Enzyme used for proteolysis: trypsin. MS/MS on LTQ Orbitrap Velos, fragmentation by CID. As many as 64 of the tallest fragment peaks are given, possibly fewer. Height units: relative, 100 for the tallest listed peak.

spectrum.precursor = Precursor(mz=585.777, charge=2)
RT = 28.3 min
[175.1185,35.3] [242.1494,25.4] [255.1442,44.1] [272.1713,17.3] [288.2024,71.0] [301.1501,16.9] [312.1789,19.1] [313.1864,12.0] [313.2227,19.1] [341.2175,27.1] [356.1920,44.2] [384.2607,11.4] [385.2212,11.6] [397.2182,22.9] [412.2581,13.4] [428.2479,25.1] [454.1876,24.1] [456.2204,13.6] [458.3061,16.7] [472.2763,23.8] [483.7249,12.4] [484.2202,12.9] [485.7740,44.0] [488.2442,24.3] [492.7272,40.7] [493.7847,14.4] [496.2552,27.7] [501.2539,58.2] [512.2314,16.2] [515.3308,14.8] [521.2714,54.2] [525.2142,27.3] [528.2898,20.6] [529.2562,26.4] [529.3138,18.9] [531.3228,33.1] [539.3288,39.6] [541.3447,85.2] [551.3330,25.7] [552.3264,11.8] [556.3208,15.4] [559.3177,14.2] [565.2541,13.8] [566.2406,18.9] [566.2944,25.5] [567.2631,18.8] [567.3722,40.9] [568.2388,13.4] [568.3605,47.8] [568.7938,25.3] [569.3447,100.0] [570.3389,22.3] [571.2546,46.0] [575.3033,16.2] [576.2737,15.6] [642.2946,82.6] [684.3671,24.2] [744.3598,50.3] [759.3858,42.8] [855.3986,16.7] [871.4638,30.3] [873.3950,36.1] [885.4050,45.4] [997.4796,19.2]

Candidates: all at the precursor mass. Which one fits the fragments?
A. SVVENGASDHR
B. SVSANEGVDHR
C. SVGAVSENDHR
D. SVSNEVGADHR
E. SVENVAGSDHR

The answer is E. The b and y ion matches total 6 for A, 4 for B, 4 for C, 4 for D and 8 for E.

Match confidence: 99%
Fragment ions: y6 = 642.2946, b8 = 744.3598, y5 = 571.2546, y9^2+ = 492.7272, y1 = 175.1185, b5 = 529.2562, y2 = 312.1789, y8 = 855.3986, b5-NH3 = 512.2314, y9-NH3^2+ = 484.2202, y9-H2O^2+ = 483.7249